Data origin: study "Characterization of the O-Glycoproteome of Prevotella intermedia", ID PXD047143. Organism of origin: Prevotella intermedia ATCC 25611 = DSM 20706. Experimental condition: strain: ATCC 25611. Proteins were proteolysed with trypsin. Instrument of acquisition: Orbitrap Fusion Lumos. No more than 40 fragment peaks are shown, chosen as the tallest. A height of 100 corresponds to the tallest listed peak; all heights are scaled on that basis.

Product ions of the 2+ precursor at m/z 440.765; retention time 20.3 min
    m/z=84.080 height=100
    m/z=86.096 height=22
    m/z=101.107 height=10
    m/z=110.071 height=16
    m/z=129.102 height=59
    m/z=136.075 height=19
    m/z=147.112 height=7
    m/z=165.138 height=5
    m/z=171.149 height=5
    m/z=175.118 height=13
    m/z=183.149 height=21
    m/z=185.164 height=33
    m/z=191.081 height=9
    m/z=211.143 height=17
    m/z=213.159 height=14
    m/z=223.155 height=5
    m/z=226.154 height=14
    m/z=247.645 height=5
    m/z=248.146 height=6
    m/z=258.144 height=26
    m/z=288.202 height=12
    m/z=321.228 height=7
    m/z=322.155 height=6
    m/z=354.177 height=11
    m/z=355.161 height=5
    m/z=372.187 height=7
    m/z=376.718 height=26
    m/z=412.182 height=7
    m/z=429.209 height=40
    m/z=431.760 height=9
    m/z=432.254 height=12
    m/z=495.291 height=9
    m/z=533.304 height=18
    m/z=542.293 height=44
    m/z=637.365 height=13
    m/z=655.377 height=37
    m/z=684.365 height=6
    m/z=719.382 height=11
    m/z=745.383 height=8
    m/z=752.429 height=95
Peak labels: none
Sequence: not identified
Observed mass: 879.515 Da